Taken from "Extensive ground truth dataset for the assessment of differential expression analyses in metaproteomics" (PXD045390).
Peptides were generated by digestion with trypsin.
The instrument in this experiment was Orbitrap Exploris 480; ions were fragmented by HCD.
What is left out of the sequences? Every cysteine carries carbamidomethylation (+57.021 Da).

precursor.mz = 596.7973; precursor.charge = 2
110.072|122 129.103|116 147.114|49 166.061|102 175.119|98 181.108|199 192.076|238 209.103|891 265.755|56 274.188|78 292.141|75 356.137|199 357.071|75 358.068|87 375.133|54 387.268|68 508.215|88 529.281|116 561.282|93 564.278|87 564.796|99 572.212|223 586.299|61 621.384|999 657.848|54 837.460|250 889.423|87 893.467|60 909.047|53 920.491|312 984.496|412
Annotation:
m/z 175.12: y1+
m/z 274.19: y2+
m/z 387.27: y3+
m/z 621.38: y5+
m/z 837.46: y7+
m/z 984.50: y8+
m/z 561.28: y9++
m/z 209.10: b2+
m/z 356.14: b3+
m/z 572.21: b5+
m/z 920.49: y8-CH4SO+
m/z 529.28: y9-CH4SO++
m/z 292.14: b3-CH4SO+
m/z 508.22: b5-CH4SO+
m/z 181.11: a2+
m/z 564.80: parent-CH4SO++
m/z 110.07: imm H
Likeliest peptide: AHM(ox)TDPHIVR, 99%
Calculated monoisotopic mass: 1191.5819 Da; Bond coverage: 7 of 9; Neutral mass: 1191.580 Da; Order taken from the database: T4-D5, P6-H7